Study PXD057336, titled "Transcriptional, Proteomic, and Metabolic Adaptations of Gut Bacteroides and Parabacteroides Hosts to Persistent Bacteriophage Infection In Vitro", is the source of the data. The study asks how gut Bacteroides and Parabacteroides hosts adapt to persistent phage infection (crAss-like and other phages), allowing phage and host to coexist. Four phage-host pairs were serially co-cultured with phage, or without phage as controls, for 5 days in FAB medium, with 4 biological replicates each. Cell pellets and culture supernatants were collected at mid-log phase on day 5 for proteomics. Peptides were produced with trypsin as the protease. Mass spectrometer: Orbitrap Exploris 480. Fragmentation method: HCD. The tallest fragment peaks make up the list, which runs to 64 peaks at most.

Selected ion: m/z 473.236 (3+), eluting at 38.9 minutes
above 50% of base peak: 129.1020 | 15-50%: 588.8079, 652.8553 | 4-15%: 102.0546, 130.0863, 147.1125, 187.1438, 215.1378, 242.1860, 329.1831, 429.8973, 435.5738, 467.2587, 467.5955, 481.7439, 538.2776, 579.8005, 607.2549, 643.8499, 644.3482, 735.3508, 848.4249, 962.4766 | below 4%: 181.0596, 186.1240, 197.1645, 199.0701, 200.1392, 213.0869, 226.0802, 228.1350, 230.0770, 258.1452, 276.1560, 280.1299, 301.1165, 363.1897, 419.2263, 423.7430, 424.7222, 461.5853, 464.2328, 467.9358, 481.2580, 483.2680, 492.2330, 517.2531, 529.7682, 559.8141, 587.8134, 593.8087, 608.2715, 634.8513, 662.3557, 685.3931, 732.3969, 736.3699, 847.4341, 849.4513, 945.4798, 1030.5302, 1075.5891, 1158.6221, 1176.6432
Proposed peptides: {"ENVNDALDKASNK": "99%"}
Molecular formula: C57H96N18O24; Calculated monoisotopic mass: 1416.6845 Da; Bond coverage: 7 of 12; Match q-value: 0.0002; Measured neutral mass: 1416.686 Da; Order not shown by the fragments: E1-N2, A6-L7, D8-K9, A10-N12
Peak assignments: 147.11 is y1, 419.23 is y4, 662.36 is y6, 423.74 is y8 2+, 481.26 is y9 2+, 538.28 is y10 2+, 587.81 is y11 2+, 129.10 is y1-H2O, 130.09 is y1-NH3, 644.35 is y6-H2O, 529.77 is y10-NH3 2+, 102.05 is a1